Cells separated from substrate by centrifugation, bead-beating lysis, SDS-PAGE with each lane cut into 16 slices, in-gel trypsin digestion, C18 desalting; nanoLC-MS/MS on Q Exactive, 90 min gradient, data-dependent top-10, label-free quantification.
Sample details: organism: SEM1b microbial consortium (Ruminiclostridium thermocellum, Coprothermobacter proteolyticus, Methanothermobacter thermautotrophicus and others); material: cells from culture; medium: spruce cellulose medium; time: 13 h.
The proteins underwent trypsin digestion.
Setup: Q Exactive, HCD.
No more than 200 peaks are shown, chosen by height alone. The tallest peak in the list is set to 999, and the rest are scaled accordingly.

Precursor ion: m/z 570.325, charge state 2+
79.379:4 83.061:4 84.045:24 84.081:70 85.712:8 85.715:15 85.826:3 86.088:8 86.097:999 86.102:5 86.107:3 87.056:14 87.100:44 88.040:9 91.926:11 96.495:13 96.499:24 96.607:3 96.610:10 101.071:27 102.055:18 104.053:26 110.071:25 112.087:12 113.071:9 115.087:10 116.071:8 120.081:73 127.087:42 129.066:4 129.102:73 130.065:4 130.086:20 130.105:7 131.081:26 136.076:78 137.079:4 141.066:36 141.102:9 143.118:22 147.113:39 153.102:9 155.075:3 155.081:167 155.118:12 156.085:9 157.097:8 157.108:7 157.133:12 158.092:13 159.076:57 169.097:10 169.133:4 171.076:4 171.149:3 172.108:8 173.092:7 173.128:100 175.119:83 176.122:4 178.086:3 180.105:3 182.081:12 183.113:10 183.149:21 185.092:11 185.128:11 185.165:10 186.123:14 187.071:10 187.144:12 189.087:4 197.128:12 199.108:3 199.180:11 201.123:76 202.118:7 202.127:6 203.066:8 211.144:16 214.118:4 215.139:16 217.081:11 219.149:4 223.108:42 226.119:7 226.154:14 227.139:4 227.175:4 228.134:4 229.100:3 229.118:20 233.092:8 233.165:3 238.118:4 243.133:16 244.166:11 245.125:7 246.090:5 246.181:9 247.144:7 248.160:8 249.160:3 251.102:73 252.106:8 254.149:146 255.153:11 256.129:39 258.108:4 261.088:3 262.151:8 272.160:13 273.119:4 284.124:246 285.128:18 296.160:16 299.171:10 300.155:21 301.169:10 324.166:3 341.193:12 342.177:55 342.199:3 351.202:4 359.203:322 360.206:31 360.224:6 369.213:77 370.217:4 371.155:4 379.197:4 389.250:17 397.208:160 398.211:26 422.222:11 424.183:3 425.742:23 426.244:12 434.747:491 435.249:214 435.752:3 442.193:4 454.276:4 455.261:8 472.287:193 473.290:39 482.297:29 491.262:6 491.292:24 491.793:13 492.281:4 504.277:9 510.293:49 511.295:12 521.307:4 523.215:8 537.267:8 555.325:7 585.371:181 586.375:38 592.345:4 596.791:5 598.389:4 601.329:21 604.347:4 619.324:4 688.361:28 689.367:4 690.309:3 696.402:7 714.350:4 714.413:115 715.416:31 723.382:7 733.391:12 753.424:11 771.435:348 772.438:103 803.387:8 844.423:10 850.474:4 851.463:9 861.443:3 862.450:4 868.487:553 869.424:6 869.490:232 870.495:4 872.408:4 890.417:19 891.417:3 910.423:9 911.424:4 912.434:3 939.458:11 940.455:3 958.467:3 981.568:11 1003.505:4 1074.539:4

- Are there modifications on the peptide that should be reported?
  No, none to report.

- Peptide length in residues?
  Peptide length = 11 residues.

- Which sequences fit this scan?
  ASLPGEIIPSR
Conf.: confident

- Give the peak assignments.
  175.12 = y1 +R; 262.15 = y2 +S; 359.20 = y3 +P; 472.29 = y4 +I; 585.37 = y5 +I; 714.41 = y6 +E; 771.44 = y7 +G; 868.49 = y8 +P; 434.75 = y8²⁺; 981.57 = y9 +L; 491.29 = y9²⁺; 159.08 = b2 +AS; 272.16 = b3 +L; 369.21 = b4 +P; 157.11 = y1-H2O; 158.09 = y1-NH3; 245.13 = y2-NH3; 341.19 = y3-H2O; 342.18 = y3-NH3; 454.28 = y4-H2O; 455.26 = y4-NH3; 696.40 = y6-H2O; 753.42 = y7-H2O; 850.47 = y8-H2O; 851.46 = y8-NH3; 425.74 = y8-H2O²⁺; 141.07 = b2-H2O; 254.15 = b3-H2O; 351.20 = b4-H2O; 537.27 = b6-H2O; 131.08 = a2; 244.17 = a3; 127.09 = int(PG-CO); 155.08 = int(PG); 157.10 = int(PS-CO); 173.13 = int(SL-CO); 183.11 = int(SL-H2O); 183.15 = int(LP-CO); 185.09 = int(PS); 187.07 = int(GE); 199.18 = int(II-CO); 201.12 = int(SL); 211.14 = int(LP); 215.14 = int(EI-CO); 227.18 = int(II); 243.13 = int(EI); 284.12 = int(PGE); 300.16 = int(GEI); 397.21 = int(LPGE); 510.29 = int(PGEII); 84.05 = imm E-H2O; 86.10 = imm L/I; 102.06 = imm E; 112.09 = imm R-NH3; 156.09 = int(PG) M+1; 176.12 = y1 M+1; 202.13 = int(SL) M+1; 255.15 = b3-H2O M+1; 285.13 = int(PGE) M+1; 342.20 = y3-H2O M+1; 360.21 = y3 M+1; 370.22 = b4 M+1; 398.21 = int(LPGE) M+1; 426.24 = y8-H2O²⁺ M+1; 435.25 = y8²⁺ M+1; 435.75 = y8²⁺ M+2; 473.29 = y4 M+1; 491.79 = y9²⁺ M+1; 511.30 = int(PGEII) M+1; 586.38 = y5 M+1; 715.42 = y6 M+1; 772.44 = y7 M+1; 869.49 = y8 M+1; 870.50 = y8 M+2

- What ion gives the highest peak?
  The ion at m/z 86.097 is imm L/I, corresponding to the immonium ion of leucine or isoleucine.

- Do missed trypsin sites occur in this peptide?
  No missed sites.

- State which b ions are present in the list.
  b2, b3 and b4.

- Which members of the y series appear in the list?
  y1, y2, y3, y4, y5, y6, y7, y8 and y9.